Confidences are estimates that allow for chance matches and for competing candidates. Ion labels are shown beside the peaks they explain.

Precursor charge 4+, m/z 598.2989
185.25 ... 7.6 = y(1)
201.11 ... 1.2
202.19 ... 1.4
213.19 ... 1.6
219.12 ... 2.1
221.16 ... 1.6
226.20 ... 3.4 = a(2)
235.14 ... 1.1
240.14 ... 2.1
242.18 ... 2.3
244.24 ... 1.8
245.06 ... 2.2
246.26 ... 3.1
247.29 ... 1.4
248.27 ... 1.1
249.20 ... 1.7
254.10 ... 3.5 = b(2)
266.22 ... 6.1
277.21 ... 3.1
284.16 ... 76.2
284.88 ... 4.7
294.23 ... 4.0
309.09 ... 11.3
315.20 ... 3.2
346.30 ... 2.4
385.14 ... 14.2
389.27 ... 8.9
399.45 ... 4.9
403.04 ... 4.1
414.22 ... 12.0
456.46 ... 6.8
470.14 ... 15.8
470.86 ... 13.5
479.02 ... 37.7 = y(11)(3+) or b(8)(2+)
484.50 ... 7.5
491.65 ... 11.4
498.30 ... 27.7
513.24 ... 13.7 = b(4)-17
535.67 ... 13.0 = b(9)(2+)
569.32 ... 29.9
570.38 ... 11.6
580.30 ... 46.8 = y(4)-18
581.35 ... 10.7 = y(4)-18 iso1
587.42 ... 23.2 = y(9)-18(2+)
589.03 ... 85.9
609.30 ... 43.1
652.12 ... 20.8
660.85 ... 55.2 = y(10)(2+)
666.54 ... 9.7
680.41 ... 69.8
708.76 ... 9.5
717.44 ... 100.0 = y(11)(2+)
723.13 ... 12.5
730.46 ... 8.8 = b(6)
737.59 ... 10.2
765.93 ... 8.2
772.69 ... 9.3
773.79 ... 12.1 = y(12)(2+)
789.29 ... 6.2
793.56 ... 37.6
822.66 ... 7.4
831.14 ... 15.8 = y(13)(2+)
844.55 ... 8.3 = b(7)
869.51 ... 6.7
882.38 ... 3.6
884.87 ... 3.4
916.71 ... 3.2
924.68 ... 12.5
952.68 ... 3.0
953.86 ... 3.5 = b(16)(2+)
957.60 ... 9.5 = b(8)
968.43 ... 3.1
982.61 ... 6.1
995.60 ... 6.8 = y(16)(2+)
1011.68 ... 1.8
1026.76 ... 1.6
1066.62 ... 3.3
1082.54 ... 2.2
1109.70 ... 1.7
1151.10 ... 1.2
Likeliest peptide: SR[Label:13C(6)15N(4)]FEAENLIEQHQAENWLR[Label:13C(6)15N(4)]
Probability: 99%
Also possible: none in contention
PTMs: a heavy SILAC label on R2 and a heavy SILAC label on R19; Monoisotopic mass: 2389.1678 Da; Cleavages seen: 8 of 18; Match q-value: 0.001; Order not shown by the fragments: S1-R2, E4-E6, E10-N16, W17-L18

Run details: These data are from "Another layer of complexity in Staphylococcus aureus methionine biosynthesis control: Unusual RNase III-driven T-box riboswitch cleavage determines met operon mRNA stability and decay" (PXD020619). The sample material stems from Staphylococcus aureus subsp. aureus str. Newman. Proteins were subjected to digestion with trypsin. Low-resolution MS/MS; allow 0.5 m/z on fragment masses.